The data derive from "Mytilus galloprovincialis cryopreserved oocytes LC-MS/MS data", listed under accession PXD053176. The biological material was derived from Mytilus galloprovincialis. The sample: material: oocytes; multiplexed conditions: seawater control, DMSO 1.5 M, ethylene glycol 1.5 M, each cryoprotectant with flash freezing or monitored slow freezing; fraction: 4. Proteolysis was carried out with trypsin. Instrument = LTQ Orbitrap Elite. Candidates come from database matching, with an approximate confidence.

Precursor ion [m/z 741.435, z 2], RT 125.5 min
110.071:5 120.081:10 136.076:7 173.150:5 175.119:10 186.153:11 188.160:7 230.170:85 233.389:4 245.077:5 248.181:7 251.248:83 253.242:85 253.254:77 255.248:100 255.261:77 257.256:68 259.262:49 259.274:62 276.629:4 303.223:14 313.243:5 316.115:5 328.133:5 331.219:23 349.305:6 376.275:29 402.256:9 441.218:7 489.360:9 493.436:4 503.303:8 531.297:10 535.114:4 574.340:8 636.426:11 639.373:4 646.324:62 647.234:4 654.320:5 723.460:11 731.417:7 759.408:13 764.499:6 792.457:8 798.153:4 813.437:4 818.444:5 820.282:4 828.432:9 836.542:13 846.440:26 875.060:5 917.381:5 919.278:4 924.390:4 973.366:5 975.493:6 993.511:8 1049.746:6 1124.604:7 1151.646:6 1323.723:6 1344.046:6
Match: [TMT6plex]-TAEDLSFIK[TMT6plex]
Probability: 0.99
Elemental formula: C62[13C]8H114N12[15N]2O20
Share of listed intensity explained: 32%
Bonds covered: 8 of 8
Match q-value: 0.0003
Protein: Tyrosine-protein kinase (MGAL_10B092248B, A0A8B6FAT2)
Position in protein: 86-94
Organism: Mytilus galloprovincialis
Observed mass: 1480.855 Da
Peak labels: 120.08 F immonium, 230.17 intact tag, 303.22 a1, 316.12 internal-AED, 331.22 b1, 376.28 y1, 402.26 b2, 489.36 y2, 503.30 a3, 531.30 b3, 636.43 y3, 646.32 b4, 723.46 y4, 731.42 a5, 759.41 b5, 818.44 a6, 828.43 b6-H2O, 836.54 y5, 846.44 b6, 975.49 b7-H2O, 993.51 b7, 1151.65 y8